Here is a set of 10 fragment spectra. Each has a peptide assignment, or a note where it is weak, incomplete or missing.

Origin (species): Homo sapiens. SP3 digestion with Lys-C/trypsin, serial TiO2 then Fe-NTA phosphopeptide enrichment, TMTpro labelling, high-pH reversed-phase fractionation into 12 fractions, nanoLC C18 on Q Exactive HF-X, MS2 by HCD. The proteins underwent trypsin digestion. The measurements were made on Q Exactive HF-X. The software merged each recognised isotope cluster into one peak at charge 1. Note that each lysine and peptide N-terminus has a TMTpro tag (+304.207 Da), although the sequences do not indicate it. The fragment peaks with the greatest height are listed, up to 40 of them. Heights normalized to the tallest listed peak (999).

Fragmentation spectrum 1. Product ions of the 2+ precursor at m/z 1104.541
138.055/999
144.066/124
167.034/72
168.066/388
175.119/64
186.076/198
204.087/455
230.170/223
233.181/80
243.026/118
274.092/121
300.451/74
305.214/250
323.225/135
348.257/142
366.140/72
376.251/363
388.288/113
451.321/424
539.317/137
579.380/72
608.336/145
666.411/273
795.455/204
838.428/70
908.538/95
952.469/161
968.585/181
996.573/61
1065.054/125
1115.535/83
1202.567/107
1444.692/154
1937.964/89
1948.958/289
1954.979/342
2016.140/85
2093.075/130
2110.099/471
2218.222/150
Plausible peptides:
  AYS(+79.97)TENYSLESQK | 0.85
  AYST(+79.97)ENYSLESQK | 0.10
The fragments leave the site open.
Molecular formula: C81[13C]14H149N18[15N]4O35P
Monoisotopic mass: 2207.0644 Da
Explained intensity: 34%
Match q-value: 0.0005
Fragment assignments (best match):
138.055/999 ?
144.066/124 ?
167.034/72 ?
168.066/388 ?
175.119/64 ?
186.076/198 ?
204.087/455 ?
230.170/223 ?
233.181/80 ?
243.026/118 ?
274.092/121 ?
300.451/74 ?
305.214/250 cleaved tag
323.225/135 ?
348.257/142 a1
366.140/72 ?
376.251/363 b1
388.288/113 ?
451.321/424 y1
539.317/137 b2
579.380/72 y2
608.336/145 b3-H3PO4
666.411/273 y3
795.455/204 y4
838.428/70 b5-H3PO4
908.538/95 y5
952.469/161 b6-H3PO4
968.585/181 ?
996.573/61 ?
1065.054/125 ?
1115.535/83 b7-H3PO4
1202.567/107 b8-H3PO4
1444.692/154 b10-H3PO4
1937.964/89 ?
1948.958/289 ?
1954.979/342 ?
2016.140/85 ?
2093.075/130 ?
2110.099/471 ?
2218.222/150 ?

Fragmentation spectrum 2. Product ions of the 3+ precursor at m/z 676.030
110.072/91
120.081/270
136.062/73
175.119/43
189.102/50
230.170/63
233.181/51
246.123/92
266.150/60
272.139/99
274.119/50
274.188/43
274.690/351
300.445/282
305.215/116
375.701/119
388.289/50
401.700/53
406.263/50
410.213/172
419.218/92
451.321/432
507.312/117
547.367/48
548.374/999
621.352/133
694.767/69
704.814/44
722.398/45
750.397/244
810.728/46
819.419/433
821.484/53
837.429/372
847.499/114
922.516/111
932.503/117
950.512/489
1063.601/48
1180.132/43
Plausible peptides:
  TTNESLLTS(+79.97)FPK | 0.60
  TTNESLLT(+79.97)SFPK | 0.40
The fragments leave the site open.
Fragment assignments (best match):
110.072/91 ?
120.081/270 immonium F
136.062/73 ?
175.119/43 ?
189.102/50 ?
230.170/63 ?
233.181/51 ?
246.123/92 ?
266.150/60 ?
272.139/99 ?
274.119/50 ?
274.188/43 ?
274.690/351 y2^2
300.445/282 ?
305.215/116 cleaved tag
375.701/119 ?
388.289/50 ?
401.700/53 ?
406.263/50 b1
410.213/172 ?
419.218/92 ?
451.321/432 y1
507.312/117 b2
547.367/48 ?
548.374/999 y2
621.352/133 b3
694.767/69 ?
704.814/44 ?
722.398/45 a4
750.397/244 b4
810.728/46 ?
819.419/433 b5-H2O
821.484/53 ?
837.429/372 b5
847.499/114 ?
922.516/111 a6
932.503/117 b6-H2O
950.512/489 b6
1063.601/48 b7
1180.132/43 ?

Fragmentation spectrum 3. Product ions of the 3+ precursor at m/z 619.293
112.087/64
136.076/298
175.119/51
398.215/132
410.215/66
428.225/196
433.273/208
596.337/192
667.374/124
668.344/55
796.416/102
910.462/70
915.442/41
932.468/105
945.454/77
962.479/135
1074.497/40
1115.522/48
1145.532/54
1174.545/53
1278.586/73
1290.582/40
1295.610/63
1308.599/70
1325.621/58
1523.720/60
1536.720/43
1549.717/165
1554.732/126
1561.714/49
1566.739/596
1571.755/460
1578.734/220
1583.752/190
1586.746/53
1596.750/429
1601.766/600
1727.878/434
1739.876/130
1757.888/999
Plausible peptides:
  QYAENYTRPS(+79.97)SR | 0.50
  QYAENYTRPSS(+79.97)R | 0.45
The fragments leave the site open.
Fragment assignments (best match):
112.087/64 immonium R-NH3
136.076/298 immonium Y
175.119/51 y1
398.215/132 ?
410.215/66 ?
428.225/196 y4-H3PO4
433.273/208 b1
596.337/192 b2
667.374/124 b3
668.344/55 ?
796.416/102 b4
910.462/70 b5
915.442/41 ?
932.468/105 ?
945.454/77 ?
962.479/135 y8-H3PO4
1074.497/40 ?
1115.522/48 ?
1145.532/54 ?
1174.545/53 ?
1278.586/73 ?
1290.582/40 ?
1295.610/63 ?
1308.599/70 ?
1325.621/58 y11-H3PO4
1523.720/60 ?
1536.720/43 ?
1549.717/165 ?
1554.732/126 ?
1561.714/49 ?
1566.739/596 ?
1571.755/460 ?
1578.734/220 ?
1583.752/190 ?
1586.746/53 ?
1596.750/429 ?
1601.766/600 ?
1727.878/434 ?
1739.876/130 ?
1757.888/999 ?

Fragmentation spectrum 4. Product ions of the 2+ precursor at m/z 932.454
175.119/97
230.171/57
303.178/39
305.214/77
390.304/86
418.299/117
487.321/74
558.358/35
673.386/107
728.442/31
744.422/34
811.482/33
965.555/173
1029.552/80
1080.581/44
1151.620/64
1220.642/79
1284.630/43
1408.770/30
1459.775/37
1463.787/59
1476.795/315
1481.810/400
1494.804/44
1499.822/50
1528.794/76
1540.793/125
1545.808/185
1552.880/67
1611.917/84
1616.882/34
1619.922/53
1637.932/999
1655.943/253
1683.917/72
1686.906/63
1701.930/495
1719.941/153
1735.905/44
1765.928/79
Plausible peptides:
  IS(+79.97)ADAM(+15.99)M(+15.99)QALLGAR | 0.90
Molecular formula: C68[13C]7H132N19[15N]2O27PS2
Monoisotopic mass: 1862.8956 Da
Explained intensity: 16%
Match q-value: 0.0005
Fragment assignments:
175.119/97 y1
230.171/57 ?
303.178/39 y3
305.214/77 cleaved tag
390.304/86 a1
418.299/117 b1
487.321/74 b2-H3PO4
558.358/35 b3-H3PO4
673.386/107 b4-H3PO4
728.442/31 y7
744.422/34 b5-H3PO4
811.482/33 y8-CH4SO
965.555/173 ?
1029.552/80 y10-CH4SO
1080.581/44 ?
1151.620/64 ?
1220.642/79 ?
1284.630/43 ?
1408.770/30 ?
1459.775/37 ?
1463.787/59 ?
1476.795/315 ?
1481.810/400 ?
1494.804/44 ?
1499.822/50 ?
1528.794/76 ?
1540.793/125 ?
1545.808/185 ?
1552.880/67 ?
1611.917/84 ?
1616.882/34 ?
1619.922/53 ?
1637.932/999 ?
1655.943/253 ?
1683.917/72 ?
1686.906/63 ?
1701.930/495 ?
1719.941/153 ?
1735.905/44 ?
1765.928/79 ?

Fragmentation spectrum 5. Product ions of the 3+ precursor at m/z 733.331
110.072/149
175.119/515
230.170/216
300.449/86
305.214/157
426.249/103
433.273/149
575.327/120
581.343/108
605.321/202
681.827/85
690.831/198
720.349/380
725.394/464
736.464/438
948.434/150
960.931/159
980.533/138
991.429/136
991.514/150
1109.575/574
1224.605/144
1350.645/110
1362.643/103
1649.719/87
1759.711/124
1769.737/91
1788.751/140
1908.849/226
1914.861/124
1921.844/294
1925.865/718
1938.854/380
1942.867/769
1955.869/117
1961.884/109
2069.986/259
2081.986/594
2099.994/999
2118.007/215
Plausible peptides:
  QGDDSS(+79.97)DEEDKER | 0.65
  QGDDS(+79.97)SDEEDKER | 0.35
The fragments leave the site open.
Fragment assignments (best match):
110.072/149 ?
175.119/515 y1
230.170/216 ?
300.449/86 ?
305.214/157 cleaved tag
426.249/103 y4^2
433.273/149 b1
575.327/120 ?
581.343/108 ?
605.321/202 b3
681.827/85 ?
690.831/198 y9-H3PO4^2
720.349/380 b4
725.394/464 ?
736.464/438 y3
948.434/150 ?
960.931/159 ?
980.533/138 y5
991.429/136 b7-H3PO4
991.514/150 ?
1109.575/574 y6
1224.605/144 y7
1350.645/110 ?
1362.643/103 ?
1649.719/87 ?
1759.711/124 ?
1769.737/91 ?
1788.751/140 ?
1908.849/226 ?
1914.861/124 ?
1921.844/294 ?
1925.865/718 ?
1938.854/380 ?
1942.867/769 ?
1955.869/117 ?
1961.884/109 ?
2069.986/259 ?
2081.986/594 ?
2099.994/999 ?
2118.007/215 ?

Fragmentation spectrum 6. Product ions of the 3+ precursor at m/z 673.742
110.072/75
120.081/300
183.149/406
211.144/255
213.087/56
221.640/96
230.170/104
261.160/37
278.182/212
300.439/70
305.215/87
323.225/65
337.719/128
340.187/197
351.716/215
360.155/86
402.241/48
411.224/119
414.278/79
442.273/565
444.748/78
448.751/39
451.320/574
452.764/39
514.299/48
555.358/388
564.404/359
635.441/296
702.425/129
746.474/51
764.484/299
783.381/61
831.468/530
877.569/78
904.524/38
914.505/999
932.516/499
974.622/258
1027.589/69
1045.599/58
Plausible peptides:
  HLFETLPIEALK | 0.99
Molecular formula: C83[13C]14H157N17[15N]4O24
Monoisotopic mass: 2018.2061 Da
Explained intensity: 90%
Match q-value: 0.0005
Fragment assignments:
110.072/75 immonium H
120.081/300 immonium F
183.149/406 internal LP-CO
211.144/255 internal LP
213.087/56 ?
221.640/96 b1^2
230.170/104 ?
261.160/37 internal LF
278.182/212 b2^2
300.439/70 ?
305.215/87 cleaved tag
323.225/65 ?
337.719/128 ?
340.187/197 internal PIE
351.716/215 b3^2
360.155/86 ?
402.241/48 ?
411.224/119 internal PIEA
414.278/79 a1
442.273/565 b1
444.748/78 ?
448.751/39 ?
451.320/574 y1
452.764/39 ?
514.299/48 b6-H2O^2
555.358/388 b2
564.404/359 y2
635.441/296 y3
702.425/129 b3
746.474/51 y4-H2O
764.484/299 y4
783.381/61 ?
831.468/530 b4
877.569/78 y5
904.524/38 a5
914.505/999 b5-H2O
932.516/499 b5
974.622/258 y6
1027.589/69 b6-H2O
1045.599/58 b6

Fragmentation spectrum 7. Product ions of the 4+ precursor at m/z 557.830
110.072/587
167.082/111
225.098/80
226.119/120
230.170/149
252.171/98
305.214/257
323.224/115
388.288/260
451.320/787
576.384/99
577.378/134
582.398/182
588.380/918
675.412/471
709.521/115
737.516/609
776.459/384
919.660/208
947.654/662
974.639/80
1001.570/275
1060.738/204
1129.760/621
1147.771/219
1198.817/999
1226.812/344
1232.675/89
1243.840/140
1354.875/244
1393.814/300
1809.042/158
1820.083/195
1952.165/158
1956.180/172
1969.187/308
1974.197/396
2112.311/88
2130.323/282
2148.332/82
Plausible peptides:
  KPLIS(+79.97)PQTSHK | 0.99
Molecular formula: C79[13C]21H170N19[15N]6O28P
Monoisotopic mass: 2227.2911 Da
Explained intensity: 61%
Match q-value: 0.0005
Fragment assignments:
110.072/587 immonium H
167.082/111 ?
225.098/80 internal SH
226.119/120 internal PQ
230.170/149 ?
252.171/98 ?
305.214/257 cleaved tag
323.224/115 ?
388.288/260 ?
451.320/787 y1
576.384/99 ?
577.378/134 ?
582.398/182 ?
588.380/918 y2
675.412/471 y3
709.521/115 a1
737.516/609 b1
776.459/384 y4
919.660/208 a3
947.654/662 b3
974.639/80 ?
1001.570/275 y6
1060.738/204 b4
1129.760/621 b5-H3PO4
1147.771/219 ?
1198.817/999 ?
1226.812/344 b6-H3PO4
1232.675/89 ?
1243.840/140 ?
1354.875/244 b7-H3PO4
1393.814/300 y10-H3PO4
1809.042/158 ?
1820.083/195 ?
1952.165/158 ?
1956.180/172 ?
1969.187/308 ?
1974.197/396 ?
2112.311/88 ?
2130.323/282 ?
2148.332/82 ?

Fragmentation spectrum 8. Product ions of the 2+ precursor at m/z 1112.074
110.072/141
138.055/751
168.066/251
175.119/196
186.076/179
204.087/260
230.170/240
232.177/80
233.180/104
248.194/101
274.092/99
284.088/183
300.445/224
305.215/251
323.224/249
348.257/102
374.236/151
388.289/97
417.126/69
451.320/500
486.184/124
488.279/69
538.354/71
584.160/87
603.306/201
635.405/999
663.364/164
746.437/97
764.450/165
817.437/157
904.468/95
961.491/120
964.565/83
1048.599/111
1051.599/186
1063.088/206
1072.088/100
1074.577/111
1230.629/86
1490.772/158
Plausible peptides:
  S(+79.97)NDTLSGISSIEPSK | 0.99
Molecular formula: C79[13C]14H158N19[15N]4O36P
Monoisotopic mass: 2222.1329 Da
Explained intensity: 46%
Fragment assignments:
110.072/141 ?
138.055/751 ?
168.066/251 ?
175.119/196 ?
186.076/179 ?
204.087/260 ?
230.170/240 ?
232.177/80 ?
233.180/104 ?
248.194/101 ?
274.092/99 ?
284.088/183 ?
300.445/224 ?
305.215/251 cleaved tag
323.224/249 ?
348.257/102 ?
374.236/151 ?
388.289/97 ?
417.126/69 ?
451.320/500 y1
486.184/124 ?
488.279/69 b2-H3PO4
538.354/71 y2
584.160/87 ?
603.306/201 b3-H3PO4
635.405/999 y3
663.364/164 ?
746.437/97 y4-H2O
764.450/165 y4
817.437/157 b5-H3PO4
904.468/95 b6-H3PO4
961.491/120 b7-H3PO4
964.565/83 y6
1048.599/111 ?
1051.599/186 y7
1063.088/206 precursor-H3PO4^2
1072.088/100 ?
1074.577/111 b8-H3PO4
1230.629/86 ?
1490.772/158 b12-H3PO4

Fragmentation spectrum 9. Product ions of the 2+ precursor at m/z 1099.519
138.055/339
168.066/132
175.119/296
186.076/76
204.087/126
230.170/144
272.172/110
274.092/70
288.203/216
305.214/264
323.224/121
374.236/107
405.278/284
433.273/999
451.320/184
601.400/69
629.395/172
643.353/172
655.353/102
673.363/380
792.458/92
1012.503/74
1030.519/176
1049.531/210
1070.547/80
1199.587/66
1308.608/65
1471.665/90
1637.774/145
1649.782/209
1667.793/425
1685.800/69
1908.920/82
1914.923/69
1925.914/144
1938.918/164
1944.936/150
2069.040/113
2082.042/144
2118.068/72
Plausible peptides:
  QPVYYDELDAASSS(+79.97)LR | 0.50
  QPVYYDELDAAS(+79.97)SSLR | 0.25
  QPVYYDELDAASS(+79.97)SLR | 0.25
The fragments leave the site open.
Fragment assignments (best match):
138.055/339 ?
168.066/132 ?
175.119/296 y1
186.076/76 ?
204.087/126 ?
230.170/144 ?
272.172/110 ?
274.092/70 ?
288.203/216 y2
305.214/264 cleaved tag
323.224/121 ?
374.236/107 ?
405.278/284 a1
433.273/999 b1
451.320/184 ?
601.400/69 a3
629.395/172 b3
643.353/172 ?
655.353/102 ?
673.363/380 y7-H3PO4
792.458/92 b4
1012.503/74 ?
1030.519/176 y10-H3PO4
1049.531/210 ?
1070.547/80 b6
1199.587/66 b7
1308.608/65 y12-H3PO4
1471.665/90 y13-H3PO4
1637.774/145 ?
1649.782/209 ?
1667.793/425 y15-H3PO4
1685.800/69 ?
1908.920/82 ?
1914.923/69 ?
1925.914/144 ?
1938.918/164 ?
1944.936/150 ?
2069.040/113 ?
2082.042/144 ?
2118.068/72 ?

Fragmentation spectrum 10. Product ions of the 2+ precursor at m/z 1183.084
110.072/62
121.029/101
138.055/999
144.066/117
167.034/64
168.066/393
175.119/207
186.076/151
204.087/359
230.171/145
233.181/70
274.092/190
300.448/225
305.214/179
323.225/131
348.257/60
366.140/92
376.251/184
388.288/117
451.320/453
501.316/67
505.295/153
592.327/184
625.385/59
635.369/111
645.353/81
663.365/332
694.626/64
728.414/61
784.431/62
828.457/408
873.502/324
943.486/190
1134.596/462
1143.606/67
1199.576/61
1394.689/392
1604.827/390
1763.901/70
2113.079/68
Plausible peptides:
  AESAPLPVS(+79.97)ADDTPEVLNR | 0.99
Molecular formula: C92[13C]7H163N24[15N]2O38P
Monoisotopic mass: 2364.1535 Da
Explained intensity: 41%
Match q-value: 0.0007
Fragment assignments:
110.072/62 ?
121.029/101 ?
138.055/999 ?
144.066/117 ?
167.034/64 ?
168.066/393 ?
175.119/207 y1
186.076/151 ?
204.087/359 ?
230.171/145 ?
233.181/70 ?
274.092/190 ?
300.448/225 ?
305.214/179 cleaved tag
323.225/131 ?
348.257/60 a1
366.140/92 ?
376.251/184 b1
388.288/117 ?
451.320/453 ?
501.316/67 y4
505.295/153 b2
592.327/184 b3
625.385/59 ?
635.369/111 a4
645.353/81 b4-H2O
663.365/332 b4
694.626/64 ?
728.414/61 ?
784.431/62 ?
828.457/408 y7
873.502/324 b6
943.486/190 y8
1134.596/462 ?
1143.606/67 ?
1199.576/61 ?
1394.689/392 y13-H3PO4
1604.827/390 y15-H3PO4
1763.901/70 ?
2113.079/68 ?